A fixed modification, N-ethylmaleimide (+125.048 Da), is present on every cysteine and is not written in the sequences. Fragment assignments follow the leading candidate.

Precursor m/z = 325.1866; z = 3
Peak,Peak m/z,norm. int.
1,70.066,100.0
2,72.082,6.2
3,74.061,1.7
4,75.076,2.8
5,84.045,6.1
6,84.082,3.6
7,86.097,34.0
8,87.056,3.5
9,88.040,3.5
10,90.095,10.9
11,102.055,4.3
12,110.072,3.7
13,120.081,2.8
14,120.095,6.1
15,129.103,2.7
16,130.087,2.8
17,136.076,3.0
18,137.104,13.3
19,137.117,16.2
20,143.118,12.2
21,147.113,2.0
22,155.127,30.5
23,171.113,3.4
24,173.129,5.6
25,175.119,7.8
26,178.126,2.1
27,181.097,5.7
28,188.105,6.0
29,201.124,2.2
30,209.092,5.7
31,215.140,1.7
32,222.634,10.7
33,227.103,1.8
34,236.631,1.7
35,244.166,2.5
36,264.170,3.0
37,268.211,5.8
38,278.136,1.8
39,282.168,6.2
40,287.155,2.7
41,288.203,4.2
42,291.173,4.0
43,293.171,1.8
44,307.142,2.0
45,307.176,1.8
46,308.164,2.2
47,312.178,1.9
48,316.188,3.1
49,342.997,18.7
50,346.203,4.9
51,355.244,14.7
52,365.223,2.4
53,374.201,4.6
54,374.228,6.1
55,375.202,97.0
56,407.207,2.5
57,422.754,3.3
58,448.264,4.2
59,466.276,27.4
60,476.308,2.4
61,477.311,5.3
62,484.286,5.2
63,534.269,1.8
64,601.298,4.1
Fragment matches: 155.127 -> y1 +K[Label:13C(6)15N(2)]; 268.211 -> y2 +I; 355.244 -> y3 +S; 178.126 -> y3 2+; 484.286 -> y4 +E; 291.173 -> y5 2+ +P; 374.228 -> y6 2+ +R[Label:13C(6)15N(4)]; 422.754 -> y7 2+ +P; 227.103 -> b2 +EP; 137.117 -> y1-H2O; 466.276 -> y4-H2O; 282.168 -> y5-H2O 2+; 209.092 -> b2-H2O; 375.202 -> b3-H2O; 188.105 -> b3-H2O 2+; 236.631 -> b4-H2O 2+; 601.298 -> b5-H2O; 102.055 -> a1; 173.129 -> internal SI-CO; 201.124 -> internal SI; 264.170 -> internal PR[Label:13C(6)15N(4)]; 70.066 -> imm. P; 84.045 -> imm. E-H2O; 86.097 -> imm. L/I
Candidate sequences:
* EPR[Label:13C(6)15N(4)]PESIK[Label:13C(6)15N(2)] (confident, 99%)
Modifications: a heavy SILAC label on R3 and a heavy SILAC label on K8; Molecular formula: C29[13C]12H70N6[15N]6O14; Theoretical neutral mass: 972.5359 Da; Mass error: +2.1 ppm; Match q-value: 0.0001; Source protein: RNA-binding protein NOB1 (Dmel\CG2972, Q9W2Y4)

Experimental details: Sampled organism(s): Drosophila melanogaster. Sample conditions: strain: S2R+; material: cells; silac mix: Hakai knockdown (heavy) vs lacZ control knockdown (light), forward. Digestion: trypsin. The peptide ions were fragmented by HCD; the mass spectrometer was Q Exactive Plus.